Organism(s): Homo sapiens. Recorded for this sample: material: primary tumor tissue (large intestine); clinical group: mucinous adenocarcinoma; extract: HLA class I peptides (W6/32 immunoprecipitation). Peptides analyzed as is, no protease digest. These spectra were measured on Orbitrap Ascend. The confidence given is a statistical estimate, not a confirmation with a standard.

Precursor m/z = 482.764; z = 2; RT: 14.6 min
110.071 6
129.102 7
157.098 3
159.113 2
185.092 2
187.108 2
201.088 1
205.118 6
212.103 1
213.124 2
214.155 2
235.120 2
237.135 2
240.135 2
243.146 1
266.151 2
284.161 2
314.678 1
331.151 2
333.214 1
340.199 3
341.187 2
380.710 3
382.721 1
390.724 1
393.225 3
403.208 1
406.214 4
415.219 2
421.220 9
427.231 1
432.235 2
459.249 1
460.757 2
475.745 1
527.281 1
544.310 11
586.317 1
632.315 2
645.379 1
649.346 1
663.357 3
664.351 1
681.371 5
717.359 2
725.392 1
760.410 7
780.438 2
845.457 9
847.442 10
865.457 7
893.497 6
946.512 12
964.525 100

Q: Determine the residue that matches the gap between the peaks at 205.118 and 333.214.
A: The gap comes to 128.096. The residue that fits is lysine (K), residue mass 128.095.

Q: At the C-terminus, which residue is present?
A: Valine (V)

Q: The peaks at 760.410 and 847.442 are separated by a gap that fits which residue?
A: That is a gap of 87.032, so it matches serine (S) (residue mass 87.032).

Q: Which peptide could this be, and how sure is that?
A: SPVHPNKSV [very strong, 99%]

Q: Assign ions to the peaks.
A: {"205.12": "y2", "333.21": "y3", "544.31": "y5", "681.37": "y6", "341.19": "y6 2+", "780.44": "y7", "390.72": "y7 2+", "185.09": "b2", "284.16": "b3", "421.22": "b4", "632.32": "b6", "760.41": "b7", "380.71": "b7 2+", "847.44": "b8", "187.11": "y2-H2O", "527.28": "y5-NH3", "663.36": "y6-H2O", "266.15": "b3-H2O", "403.21": "b4-H2O", "415.22": "b8-H2O 2+", "157.10": "a2", "393.23": "a4", "964.53": "p", "340.20": "PNK internal", "427.23": "PNKS internal", "110.07": "immonium H"}